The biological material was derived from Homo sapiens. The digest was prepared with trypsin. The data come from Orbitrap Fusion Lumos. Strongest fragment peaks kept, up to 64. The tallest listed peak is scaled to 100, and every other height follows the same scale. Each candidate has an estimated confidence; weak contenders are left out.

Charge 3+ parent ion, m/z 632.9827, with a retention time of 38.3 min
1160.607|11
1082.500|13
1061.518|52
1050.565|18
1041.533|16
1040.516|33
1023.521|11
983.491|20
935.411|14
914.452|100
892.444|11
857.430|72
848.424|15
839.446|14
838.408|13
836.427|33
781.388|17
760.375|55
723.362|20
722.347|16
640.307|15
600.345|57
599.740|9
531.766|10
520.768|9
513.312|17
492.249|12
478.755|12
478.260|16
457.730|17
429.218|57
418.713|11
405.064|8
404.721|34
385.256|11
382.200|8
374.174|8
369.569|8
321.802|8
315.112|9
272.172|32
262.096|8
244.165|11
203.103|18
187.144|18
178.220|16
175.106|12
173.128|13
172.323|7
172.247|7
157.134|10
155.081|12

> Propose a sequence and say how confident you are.
TTKDHGPVFGPC(cam)SQLPR (prob. 0.99)

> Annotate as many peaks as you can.
914.452 (y8) | 857.430 (y7) | 429.218 (y7²⁺) | 600.345 (y5) | 760.375 (y6) | 1061.518 (y9) | 836.427 (b8) | 1040.516 (b10) | 272.172 (y2) | 983.491 (b9) | 203.103 (b2) | 513.312 (y4) | 457.730 (y8²⁺) | 640.307 (b6) | 492.249 (b9²⁺) | 175.106 (a2) | 155.081 (internal GP) | 418.713 (b8²⁺) | 385.256 (y3) | 315.112 (internal GPC(cam)) | 520.768 (b10²⁺)

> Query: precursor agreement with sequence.
The calculated value is m/z 632.9843, and the resulting error is -2.6 ppm.

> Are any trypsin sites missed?
1, namely after K3.